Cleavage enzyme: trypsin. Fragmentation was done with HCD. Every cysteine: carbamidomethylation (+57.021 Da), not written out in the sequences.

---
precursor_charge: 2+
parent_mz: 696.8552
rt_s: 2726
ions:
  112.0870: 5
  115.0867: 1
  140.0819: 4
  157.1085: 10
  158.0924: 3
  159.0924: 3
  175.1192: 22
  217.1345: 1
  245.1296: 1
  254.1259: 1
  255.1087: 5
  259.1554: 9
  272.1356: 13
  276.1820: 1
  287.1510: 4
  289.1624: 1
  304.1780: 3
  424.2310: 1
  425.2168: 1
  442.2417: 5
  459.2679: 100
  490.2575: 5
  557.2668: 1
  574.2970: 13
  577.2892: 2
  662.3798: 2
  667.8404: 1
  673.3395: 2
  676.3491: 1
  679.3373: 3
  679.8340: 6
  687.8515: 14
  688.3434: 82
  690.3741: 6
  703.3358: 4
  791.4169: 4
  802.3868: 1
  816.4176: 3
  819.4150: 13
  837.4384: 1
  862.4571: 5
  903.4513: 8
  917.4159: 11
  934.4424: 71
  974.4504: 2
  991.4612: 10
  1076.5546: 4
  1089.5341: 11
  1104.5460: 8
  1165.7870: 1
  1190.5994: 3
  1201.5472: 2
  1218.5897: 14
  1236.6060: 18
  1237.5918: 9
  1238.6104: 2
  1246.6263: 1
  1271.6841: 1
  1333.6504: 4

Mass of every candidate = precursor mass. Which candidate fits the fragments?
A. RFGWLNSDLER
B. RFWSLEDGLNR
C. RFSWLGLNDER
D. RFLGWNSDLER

B, which is RFWSLEDGLNR.

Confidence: confident
What each peak is:
immonium R-NH3: 112.0870
y1-H2O: 157.1085
y1-NH3: 158.0924
immonium W: 159.0924
y1: 175.1192
y2-NH3: 272.1356
a2: 276.1820
b2-NH3: 287.1510
y2: 289.1624
b2: 304.1780
y4-NH3: 442.2417
y4: 459.2679
b3: 490.2575
y5-NH3: 557.2668
y5: 574.2970
b4: 577.2892
a5: 662.3798
b5-NH3: 673.3395
parent-H2O++: 687.8515
parent-NH3++: 688.3434
b5: 690.3741
y6: 703.3358
a6: 791.4169
b6-NH3: 802.3868
y7: 816.4176
b6: 819.4150
y8: 903.4513
b7-NH3: 917.4159
b7: 934.4424
b8: 991.4612
a9: 1076.5546
y9: 1089.5341
b9: 1104.5460
a10: 1190.5994
b10: 1218.5897
y10: 1236.6060